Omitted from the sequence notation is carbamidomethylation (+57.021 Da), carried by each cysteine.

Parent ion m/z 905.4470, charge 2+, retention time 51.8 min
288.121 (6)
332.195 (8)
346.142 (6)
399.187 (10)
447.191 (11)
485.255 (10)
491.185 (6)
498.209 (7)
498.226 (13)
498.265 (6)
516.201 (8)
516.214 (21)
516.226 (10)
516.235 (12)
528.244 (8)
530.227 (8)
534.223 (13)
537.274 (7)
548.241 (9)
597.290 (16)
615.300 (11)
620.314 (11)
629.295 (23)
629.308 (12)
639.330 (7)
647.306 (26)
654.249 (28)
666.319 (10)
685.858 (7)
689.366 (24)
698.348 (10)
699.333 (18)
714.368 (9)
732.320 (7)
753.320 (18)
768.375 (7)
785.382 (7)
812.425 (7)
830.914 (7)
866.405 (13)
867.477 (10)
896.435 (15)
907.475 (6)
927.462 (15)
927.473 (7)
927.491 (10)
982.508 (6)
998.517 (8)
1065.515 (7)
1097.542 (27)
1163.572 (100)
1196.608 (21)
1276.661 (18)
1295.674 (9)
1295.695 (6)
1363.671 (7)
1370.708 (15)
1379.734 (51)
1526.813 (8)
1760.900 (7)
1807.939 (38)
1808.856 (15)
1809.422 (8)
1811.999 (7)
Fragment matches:
- 491.185: y4
- 654.249: y5
- 753.320: y6
- 866.405: y7
- 1163.572: y10
- 1276.661: y11
- 1363.671: y12
- 346.142: b3
- 447.191: b4
- 534.223: b5
- 647.306: b6
- 830.914: y15-H2O++
- 516.214: b5-H2O
- 629.295: b6-H2O
- 896.435: parent-H2O++
Putative peptide: MVDTSLPTVLVYGHYD (almost certain)
Mods: none; Molecular formula: C82H124N18O26S; Monoisotopic mass: 1808.8655 Da; Matched intensity: 35%; Bonds covered: 8 of 15; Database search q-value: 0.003; Precursor neutral mass: 1808.879 Da; Cleavage: one end was not made by the enzyme; Residues the ladder does not order: M1-D3, P7-V9, G13-D16

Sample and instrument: The sample comes from Chryseobacterium nematophagum. The sample: material: culture supernatant (secreted proteins); time: overnight culture; extract: TCA precipitation. Proteins were cut into peptides with trypsin. The data come from timsTOF HT.